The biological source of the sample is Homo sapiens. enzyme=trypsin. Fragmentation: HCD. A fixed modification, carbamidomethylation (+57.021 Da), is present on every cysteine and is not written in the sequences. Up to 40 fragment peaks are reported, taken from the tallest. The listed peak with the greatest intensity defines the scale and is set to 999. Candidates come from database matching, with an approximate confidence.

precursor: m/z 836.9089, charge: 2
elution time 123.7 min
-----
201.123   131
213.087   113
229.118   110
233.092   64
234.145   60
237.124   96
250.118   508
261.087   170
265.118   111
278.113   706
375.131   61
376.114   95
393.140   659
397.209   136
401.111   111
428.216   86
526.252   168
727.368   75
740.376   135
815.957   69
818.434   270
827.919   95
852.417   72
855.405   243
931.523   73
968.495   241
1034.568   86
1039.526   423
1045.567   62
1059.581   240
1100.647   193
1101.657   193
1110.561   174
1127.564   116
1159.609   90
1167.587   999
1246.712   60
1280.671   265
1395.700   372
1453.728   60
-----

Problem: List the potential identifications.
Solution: NYDIGAALDTIQ[Deamidated]YSK
Match probability: 0.99
Competing matches: none

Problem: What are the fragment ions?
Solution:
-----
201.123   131 internal DI-CO
213.087   113 unassigned
229.118   110 internal DI
233.092   64 unassigned
234.145   60 y2
237.124   96 unassigned
250.118   508 a2
261.087   170 b2-NH3
265.118   111 unassigned
278.113   706 b2
375.131   61 b3-H2O
376.114   95 b3-NH3
393.140   659 b3
397.209   136 y3
401.111   111 unassigned
428.216   86 y7^2
526.252   168 y4
727.368   75 unassigned
740.376   135 y6
815.957   69 unassigned
818.434   270 unassigned
827.919   95 unassigned
852.417   72 unassigned
855.405   243 y7
931.523   73 unassigned
968.495   241 y8
1034.568   86 unassigned
1039.526   423 y9
1045.567   62 unassigned
1059.581   240 unassigned
1100.647   193 unassigned
1101.657   193 unassigned
1110.561   174 y10
1127.564   116 unassigned
1159.609   90 unassigned
1167.587   999 y11
1246.712   60 unassigned
1280.671   265 y12
1395.700   372 y13
1453.728   60 unassigned
-----

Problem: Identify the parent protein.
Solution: Sequestosome-1 (SQSTM1, Q13501), residues 421 to 435.

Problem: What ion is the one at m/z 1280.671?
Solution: m/z 1280.671 corresponds to y12, i.e. the last 12 residues (IGAALDTIQYSK), charge 1+.

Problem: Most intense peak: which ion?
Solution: m/z 1167.587 is due to y11, that is, the last 11 residues (GAALDTIQYSK), charge 1+.